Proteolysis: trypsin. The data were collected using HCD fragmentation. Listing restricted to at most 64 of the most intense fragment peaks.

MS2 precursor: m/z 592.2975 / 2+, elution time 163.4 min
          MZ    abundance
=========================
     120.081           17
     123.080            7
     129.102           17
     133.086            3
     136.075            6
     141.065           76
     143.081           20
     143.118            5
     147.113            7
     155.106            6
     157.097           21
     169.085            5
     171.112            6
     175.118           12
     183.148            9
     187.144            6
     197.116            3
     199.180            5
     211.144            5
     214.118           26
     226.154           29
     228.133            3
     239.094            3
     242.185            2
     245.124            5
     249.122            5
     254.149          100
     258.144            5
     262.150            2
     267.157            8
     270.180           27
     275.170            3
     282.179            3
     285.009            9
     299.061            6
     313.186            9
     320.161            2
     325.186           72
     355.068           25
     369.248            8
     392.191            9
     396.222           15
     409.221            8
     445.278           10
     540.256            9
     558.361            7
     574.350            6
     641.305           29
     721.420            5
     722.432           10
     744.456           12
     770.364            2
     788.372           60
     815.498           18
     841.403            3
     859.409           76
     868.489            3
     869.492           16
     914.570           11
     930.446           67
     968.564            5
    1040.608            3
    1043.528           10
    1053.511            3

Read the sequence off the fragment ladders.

Precursor record: m/z 592.2975 | charge 2+ | neutral mass 1182.580 Da.

From a start of water plus a proton (19.018), the y ions read from the C-terminal end:
y1 175.118: +156.100 = R
y2 262.150: +87.032 = S
y3 409.221: +147.071 = F
y4 540.256: +131.035 = M
y5 641.305: +101.049 = T
y6 788.372: +147.067 = F
y7 859.409: +71.037 = A
y8 930.446: +71.037 = A
y9 1043.528: +113.082 = L/I
From the final y ion to the whole peptide (MH+): 140.06 = P with the terminal +43.01

Take a proton (1.007) as the start and read the b series from the N-terminus:
b1 141.065: +140.058 = P with the terminal +43.01
b2 254.149: +113.084 = L/I
b3 325.186: +71.037 = A
b4 396.222: +71.036 = A

So the match is [Carbamyl]-PLAAFTMFSR, and its mass works out to 1182.586 Da. The ladders do not distinguish L from I.

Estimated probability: 99%
Fragment matches:
y(1)+	175.118
y(2)+	262.150
y(3)+	409.221
y(4)+	540.256
y(5)+	641.305
y(6)+	788.372
y(7)+	859.409
y(8)+	930.446
y(9)+	1043.528
b(1)+	141.065
b(2)+	254.149
b(3)+	325.186
b(4)+	396.222
y(2)-NH3+	245.124
y(3)-NH3+	392.191
y(6)-H2O+	770.364
y(7)-H2O+	841.403
a(2)+	226.154
AA internal	143.081
FT internal	249.122
AFT internal	320.161
immonium F	120.081